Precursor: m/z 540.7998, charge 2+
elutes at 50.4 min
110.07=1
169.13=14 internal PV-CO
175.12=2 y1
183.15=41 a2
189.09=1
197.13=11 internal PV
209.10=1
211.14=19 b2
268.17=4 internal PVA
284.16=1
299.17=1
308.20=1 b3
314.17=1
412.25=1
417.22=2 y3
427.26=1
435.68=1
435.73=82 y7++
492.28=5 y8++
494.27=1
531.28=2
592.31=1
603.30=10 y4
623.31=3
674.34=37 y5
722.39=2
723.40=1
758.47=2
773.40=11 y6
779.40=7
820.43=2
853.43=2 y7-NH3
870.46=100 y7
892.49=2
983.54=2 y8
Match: PLPVAWNQR
Estimated confidence: 99%
Modified residues: none | Theoretical neutral mass: 1079.5876 Da | Precursor mass error: -2.4 ppm | Intensity explained: 91% | Cleavages seen: 7 of 8 | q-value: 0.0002 | Order not shown by the fragments: N7-Q8

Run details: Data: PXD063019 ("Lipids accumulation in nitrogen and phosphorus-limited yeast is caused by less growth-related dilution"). Species listed for the study: Yarrowia lipolytica and Rhodotorula toruloides. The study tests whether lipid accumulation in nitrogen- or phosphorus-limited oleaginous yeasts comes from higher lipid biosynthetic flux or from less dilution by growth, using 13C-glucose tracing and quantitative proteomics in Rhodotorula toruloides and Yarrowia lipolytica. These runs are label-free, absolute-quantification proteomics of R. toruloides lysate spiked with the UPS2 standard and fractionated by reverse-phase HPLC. Sample conditions: strain: IFO0880; material: cells; method: label-free data-dependent acquisition, Orbitrap Fusion Lumos. The protein sample was treated with trypsin for digestion. Note that fragmentation was by HCD.